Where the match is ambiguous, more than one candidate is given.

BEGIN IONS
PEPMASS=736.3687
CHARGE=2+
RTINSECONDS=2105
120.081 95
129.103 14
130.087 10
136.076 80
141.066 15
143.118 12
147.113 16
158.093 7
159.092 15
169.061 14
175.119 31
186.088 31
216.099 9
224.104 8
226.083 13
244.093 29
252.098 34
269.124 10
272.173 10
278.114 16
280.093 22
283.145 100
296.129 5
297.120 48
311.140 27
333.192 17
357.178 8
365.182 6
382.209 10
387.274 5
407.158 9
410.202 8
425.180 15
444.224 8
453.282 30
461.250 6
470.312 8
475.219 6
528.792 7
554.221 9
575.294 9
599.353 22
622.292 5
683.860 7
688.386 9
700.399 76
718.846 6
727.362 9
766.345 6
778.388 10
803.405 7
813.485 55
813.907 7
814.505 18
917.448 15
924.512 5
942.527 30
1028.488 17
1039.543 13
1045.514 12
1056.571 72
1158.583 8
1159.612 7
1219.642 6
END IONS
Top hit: (+57.02)-QQIQNDLNQWK [0.75]
Neutral mass: 1470.723 Da
Ion assignments: 129.10 = y1-H2O, 130.09 = y1-NH3, 147.11 = y1, 158.09 = a1, 159.09 = imm W, 186.09 = b1, 297.12 = b2-NH3, 333.19 = y2, 410.20 = b3-NH3, 444.22 = y3-NH3, 461.25 = y3, 575.29 = y4, 727.36 = p-H2O^2, 766.35 = b6-H2O, 803.41 = y6, 917.45 = y7, 1028.49 = y8-NH3, 1045.51 = y8, 1158.58 = y9

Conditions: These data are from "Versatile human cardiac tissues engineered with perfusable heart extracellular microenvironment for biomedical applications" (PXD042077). Sample: Sus scrofa domesticus. The sample was digested using trypsin. Spectra from Q Exactive HF, fragmentation method HCD.